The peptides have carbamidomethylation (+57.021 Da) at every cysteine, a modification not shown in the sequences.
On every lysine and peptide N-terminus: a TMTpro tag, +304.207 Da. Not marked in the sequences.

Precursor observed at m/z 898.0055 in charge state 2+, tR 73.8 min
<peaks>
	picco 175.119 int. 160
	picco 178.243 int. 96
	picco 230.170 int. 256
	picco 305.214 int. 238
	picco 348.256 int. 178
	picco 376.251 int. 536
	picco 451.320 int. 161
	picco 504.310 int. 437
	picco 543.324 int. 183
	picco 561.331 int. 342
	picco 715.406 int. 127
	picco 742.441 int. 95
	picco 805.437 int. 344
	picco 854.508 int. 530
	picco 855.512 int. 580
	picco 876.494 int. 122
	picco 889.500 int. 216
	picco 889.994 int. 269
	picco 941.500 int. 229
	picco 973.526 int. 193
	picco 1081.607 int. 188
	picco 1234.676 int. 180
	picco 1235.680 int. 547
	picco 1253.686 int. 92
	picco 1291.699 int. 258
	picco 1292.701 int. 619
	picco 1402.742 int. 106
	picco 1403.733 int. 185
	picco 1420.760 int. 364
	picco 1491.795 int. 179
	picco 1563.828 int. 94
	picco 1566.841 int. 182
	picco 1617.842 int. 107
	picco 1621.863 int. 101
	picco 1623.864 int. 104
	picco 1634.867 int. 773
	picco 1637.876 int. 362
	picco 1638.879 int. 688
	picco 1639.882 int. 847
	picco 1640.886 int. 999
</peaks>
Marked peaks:
175.119 y1 +R
543.324 y5
854.508 y8 +PTL
1234.676 y12
1291.699 y13 +G
376.251 b1 +A
504.310 b2 +Q
561.331 b3 +G
715.406 b5 +PG
941.500 b7 +PE
1402.742 y14-NH3
348.256 a1
305.214 intact tag
855.512 y8 M+1
Peptide call: AQGPGPEPTLGPLTR
Confidence in the match: 0.99
Modifications: only the fixed ones
Theoretical neutral mass: 1793.9960 Da
Precursor mass error: +0.2 ppm
Cleavages seen: 7 of 14
Source protein: Transmembrane prolyl 4-hydroxylase (P4HTM, Q9NXG6)
Species: Homo sapiens
Observed mass: 1793.996 Da
Stretches of unproven order: P4-G5, P6-E7, P8-L10, G11-T14

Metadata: organism=Homo sapiens. Conditions of this sample: strain: GSC456; material: glioblastoma stem cells; health: glioblastoma; fraction: 04. Proteolysis was carried out with trypsin. Data were collected with HCD fragmentation on Orbitrap Fusion Lumos.